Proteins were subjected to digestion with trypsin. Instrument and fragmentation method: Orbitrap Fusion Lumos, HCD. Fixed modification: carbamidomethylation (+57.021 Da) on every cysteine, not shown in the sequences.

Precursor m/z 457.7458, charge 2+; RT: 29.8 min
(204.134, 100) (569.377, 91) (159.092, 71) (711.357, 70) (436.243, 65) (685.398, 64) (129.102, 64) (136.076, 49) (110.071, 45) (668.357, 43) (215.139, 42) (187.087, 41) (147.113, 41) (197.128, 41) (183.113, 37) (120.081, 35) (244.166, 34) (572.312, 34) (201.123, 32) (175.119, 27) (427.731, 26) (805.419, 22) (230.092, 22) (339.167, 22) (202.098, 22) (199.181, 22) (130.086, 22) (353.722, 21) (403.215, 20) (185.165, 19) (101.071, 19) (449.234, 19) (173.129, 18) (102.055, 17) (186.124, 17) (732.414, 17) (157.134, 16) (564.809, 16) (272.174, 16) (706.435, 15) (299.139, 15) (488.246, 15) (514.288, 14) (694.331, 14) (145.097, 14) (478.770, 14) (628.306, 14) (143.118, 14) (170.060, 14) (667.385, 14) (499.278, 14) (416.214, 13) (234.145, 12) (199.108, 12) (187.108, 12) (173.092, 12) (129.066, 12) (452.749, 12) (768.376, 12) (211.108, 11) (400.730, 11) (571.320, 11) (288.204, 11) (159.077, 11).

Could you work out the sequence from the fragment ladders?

The precursor sits at m/z 457.7458 with charge 2+, so the neutral mass is 913.477 Da.

y series, C-terminal residue first, counted from water plus a proton (19.018):
y1 147.113: +128.095 = K
y2 204.134: +57.021 = G
y4 416.214: +212.080 = a gap that fits D + P (order open)
y5 572.312: +156.098 = R
y6 685.398: +113.086 = L/I
Difference between MH+ and the last y ion: 229.09 = a gap that fits D + N, or Q + T (order open)

Here is the b series, read from the N-terminus and starting from a proton (1.007):
b? 230.092: +229.085 = a gap that fits D + N (order open)
b? 499.278: +269.186 = a gap that fits L/I + R (order open)
b? 711.357: +212.079 = a gap that fits D + P (order open)
b? 768.376: +57.019 = G
Mass difference, last b ion to MH+ minus H2O: 128.10 = K

Sequence with mass gaps: <229.085>LR<212.079>GK. L is written for L/I.

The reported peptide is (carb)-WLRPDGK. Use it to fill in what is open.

229.085 = (carb)-W (calculated 229.085)
212.079 = PD (calculated 212.080)
Its calculated mass is 913.477 Da, and the precursor gives 913.477.

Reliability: good
Labelled peaks: 129.102 [y1-H2O], 130.086 [y1-NH3], 147.113 [y1], 159.092 [immonium W], 186.124 [y2-H2O], 187.108 [y2-NH3], 202.098 [a1], 204.134 [y2], 230.092 [b1], 416.214 [y4], 449.234 [p-NH3 2+], 499.278 [b3], 572.312 [y5], 667.385 [y6-H2O], 685.398 [y6], 694.331 [b5-NH3], 711.357 [b5], 768.376 [b6]